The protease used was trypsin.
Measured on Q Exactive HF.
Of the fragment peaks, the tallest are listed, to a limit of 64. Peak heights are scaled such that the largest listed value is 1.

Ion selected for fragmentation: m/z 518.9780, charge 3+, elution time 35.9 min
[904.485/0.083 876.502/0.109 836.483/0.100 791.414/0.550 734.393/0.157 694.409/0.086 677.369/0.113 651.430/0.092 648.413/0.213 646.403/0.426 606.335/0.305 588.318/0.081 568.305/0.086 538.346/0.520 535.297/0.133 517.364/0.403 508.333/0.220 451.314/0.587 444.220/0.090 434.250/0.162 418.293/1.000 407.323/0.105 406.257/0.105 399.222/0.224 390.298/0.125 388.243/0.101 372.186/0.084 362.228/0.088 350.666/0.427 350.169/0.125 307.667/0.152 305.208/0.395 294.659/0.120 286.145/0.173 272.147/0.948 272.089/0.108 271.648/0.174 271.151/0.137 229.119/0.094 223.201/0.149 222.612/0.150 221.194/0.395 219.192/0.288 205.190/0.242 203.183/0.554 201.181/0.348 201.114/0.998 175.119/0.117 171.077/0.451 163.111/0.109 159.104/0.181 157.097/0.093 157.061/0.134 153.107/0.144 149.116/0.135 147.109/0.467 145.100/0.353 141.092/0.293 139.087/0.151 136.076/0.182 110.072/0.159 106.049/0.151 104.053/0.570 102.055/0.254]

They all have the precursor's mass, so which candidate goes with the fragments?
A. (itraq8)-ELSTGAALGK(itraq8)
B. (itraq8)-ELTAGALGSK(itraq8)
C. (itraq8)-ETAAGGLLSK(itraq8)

Final answer: C, (itraq8)-ETAAGGLLSK(itraq8). Counting the matched b and y ions gives 3 for A, 3 for B and 9 for C.

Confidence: confident
Peak assignments: 451.31 [y1 +K(itraq8)], 538.35 [y2 +S], 651.43 [y3 +L], 434.25 [b1 +(itraq8)-E], 535.30 [b2 +T], 606.34 [b3 +A], 677.37 [b4 +A], 734.39 [b5 +G], 791.41 [b6 +G], 406.26 [a1], 102.06 [immonium E], 305.21 [cleaved tag]